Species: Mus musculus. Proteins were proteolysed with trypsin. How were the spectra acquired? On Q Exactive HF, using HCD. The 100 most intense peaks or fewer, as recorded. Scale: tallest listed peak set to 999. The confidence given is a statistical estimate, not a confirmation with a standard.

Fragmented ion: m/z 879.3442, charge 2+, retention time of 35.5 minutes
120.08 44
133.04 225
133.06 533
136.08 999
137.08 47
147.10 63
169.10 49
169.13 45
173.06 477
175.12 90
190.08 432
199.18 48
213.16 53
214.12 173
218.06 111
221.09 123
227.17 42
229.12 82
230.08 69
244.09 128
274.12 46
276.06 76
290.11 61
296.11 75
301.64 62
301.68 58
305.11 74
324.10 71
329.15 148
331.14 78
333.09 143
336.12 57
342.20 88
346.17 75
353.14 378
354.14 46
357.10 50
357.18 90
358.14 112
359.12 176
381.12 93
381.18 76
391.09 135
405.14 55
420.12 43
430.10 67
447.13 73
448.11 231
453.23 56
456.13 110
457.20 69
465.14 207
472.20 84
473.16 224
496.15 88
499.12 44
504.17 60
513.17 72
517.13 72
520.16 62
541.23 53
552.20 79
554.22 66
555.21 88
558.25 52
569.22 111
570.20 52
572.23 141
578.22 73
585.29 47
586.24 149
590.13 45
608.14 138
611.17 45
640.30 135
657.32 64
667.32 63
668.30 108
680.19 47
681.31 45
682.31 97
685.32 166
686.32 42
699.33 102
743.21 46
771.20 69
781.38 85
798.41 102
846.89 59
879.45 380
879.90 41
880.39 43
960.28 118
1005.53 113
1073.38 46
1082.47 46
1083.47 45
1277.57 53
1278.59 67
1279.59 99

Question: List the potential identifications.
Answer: VNDQDLLC[Carbamidomethyl]DDGC[Carbamidomethyl]YGN
Certainty: secure

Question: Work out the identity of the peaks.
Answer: 133.04 immonium C(cam); 133.06 y1; 136.08 immonium Y; 137.08 immonium Y isotope; 173.06 y2-NH3; 190.08 y2; 199.18 LL-CO internal; 214.12 b2; 218.06 GC[Carbamidomethyl] internal; 221.09 YG internal; 227.17 LL internal; 229.12 DL internal; 230.08 ND internal; 244.09 DQ internal; 274.12 LC[Carbamidomethyl] internal; 276.06 C[Carbamidomethyl]D internal; 296.11 C[Carbamidomethyl]Y-CO internal; 324.10 C[Carbamidomethyl]Y internal; 329.15 b3; 333.09 DGC[Carbamidomethyl] internal; 336.12 y3-NH3; 342.20 DLL internal; 353.14 y3; 354.14 y3 isotope; 357.18 QDL internal; 358.14 NDQ internal; 359.12 DQD internal; 381.12 GC[Carbamidomethyl]Y internal; 391.09 C[Carbamidomethyl]DD internal; 448.11 C[Carbamidomethyl]DDG internal; 457.20 b4; 472.20 DQDL internal; 473.16 NDQD internal; 496.15 y4-NH3; 504.17 LC[Carbamidomethyl]DD internal; 513.17 y4; 554.22 b5-H2O; 555.21 b5-NH3; 570.20 y5; 572.23 b5; 657.32 a6; 685.32 b6; 781.38 b7-NH3; 798.41 b7; 960.28 y8; 1073.38 y9

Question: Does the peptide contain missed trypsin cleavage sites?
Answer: Count: 0.

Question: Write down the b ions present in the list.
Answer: b2, b3, b4, b5, b6 and b7.

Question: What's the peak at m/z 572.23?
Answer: Ion b5 is the peak at m/z 572.23: the first 5 residues (VNDQD), charge 1+.